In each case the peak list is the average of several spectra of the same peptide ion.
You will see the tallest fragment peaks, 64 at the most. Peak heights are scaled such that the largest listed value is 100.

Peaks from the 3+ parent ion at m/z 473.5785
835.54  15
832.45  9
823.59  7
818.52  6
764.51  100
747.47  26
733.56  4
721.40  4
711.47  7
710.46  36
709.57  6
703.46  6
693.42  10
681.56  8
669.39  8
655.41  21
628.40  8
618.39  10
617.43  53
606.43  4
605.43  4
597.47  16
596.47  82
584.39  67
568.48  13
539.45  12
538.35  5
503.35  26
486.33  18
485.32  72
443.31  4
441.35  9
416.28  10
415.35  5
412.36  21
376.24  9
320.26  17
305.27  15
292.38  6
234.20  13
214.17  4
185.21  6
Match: HLSM[+15.9949]VAFNNITR (fairly confident, 90%)
Mods: oxidation on M4
Formula: C61H99N19O18S
Explained intensity: 54%
Bonds covered: 5 of 11
Residues the ladder does not order: H1-M4, N9-R12
Assigned peaks: y6 764.51, b4 485.32, b5 584.39, y5 617.43, y4 503.35, y6-NH3 747.47, b6 655.41, b3-H2O 320.26, y7 835.54, b2-NH3 or b4-H2O^2 234.20, y5 M+1 618.39, y7-NH3 818.52

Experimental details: The sample under study is from Zea mays. Spectra were acquired by HCD fragmentation. Expect fragment mass errors of up to 0.5 m/z.